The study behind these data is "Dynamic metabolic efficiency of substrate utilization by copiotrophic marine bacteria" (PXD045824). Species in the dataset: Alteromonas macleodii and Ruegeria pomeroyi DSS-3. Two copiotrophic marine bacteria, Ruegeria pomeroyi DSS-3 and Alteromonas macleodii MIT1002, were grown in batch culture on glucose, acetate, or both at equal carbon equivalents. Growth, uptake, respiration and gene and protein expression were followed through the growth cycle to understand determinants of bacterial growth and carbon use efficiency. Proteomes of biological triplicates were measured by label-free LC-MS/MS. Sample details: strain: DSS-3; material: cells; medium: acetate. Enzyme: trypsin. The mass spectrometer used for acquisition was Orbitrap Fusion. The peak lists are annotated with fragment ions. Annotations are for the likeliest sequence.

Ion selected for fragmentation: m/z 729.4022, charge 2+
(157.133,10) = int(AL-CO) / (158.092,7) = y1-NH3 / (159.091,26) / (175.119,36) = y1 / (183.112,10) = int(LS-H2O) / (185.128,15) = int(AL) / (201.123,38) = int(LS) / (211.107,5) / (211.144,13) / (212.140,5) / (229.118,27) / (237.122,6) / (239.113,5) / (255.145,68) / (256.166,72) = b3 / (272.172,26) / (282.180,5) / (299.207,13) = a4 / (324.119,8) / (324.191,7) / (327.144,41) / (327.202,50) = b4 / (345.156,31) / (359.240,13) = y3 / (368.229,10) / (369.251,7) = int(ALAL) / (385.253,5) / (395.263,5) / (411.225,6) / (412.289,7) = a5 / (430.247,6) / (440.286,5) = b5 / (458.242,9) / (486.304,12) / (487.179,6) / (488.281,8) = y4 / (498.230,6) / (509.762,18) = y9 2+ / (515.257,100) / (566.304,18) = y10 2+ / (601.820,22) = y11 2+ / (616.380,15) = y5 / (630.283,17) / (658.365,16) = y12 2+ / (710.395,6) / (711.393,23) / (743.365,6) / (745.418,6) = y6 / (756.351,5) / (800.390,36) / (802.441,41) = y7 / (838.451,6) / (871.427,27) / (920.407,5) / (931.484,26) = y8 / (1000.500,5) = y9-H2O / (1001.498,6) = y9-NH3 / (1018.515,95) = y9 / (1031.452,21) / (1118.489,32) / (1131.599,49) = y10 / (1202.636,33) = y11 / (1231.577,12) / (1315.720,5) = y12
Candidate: AALALSEGEKEALR
Match confidence: 99%
Next best: none
Intensity explained: 50%; Cleavages seen: 11 of 13; Protein's organism: Ruegeria pomeroyi; Order not fixed by the main ion series: A12-L13
Probably co-isolated: EVLSC[Carbamidomethyl]AGIDPNER (2+), giving b2 229.118, y4 515.257, y5 630.283, y6 743.365, y7 800.390, y8 871.427, y9 1031.452, y10 1118.489, y11 1231.577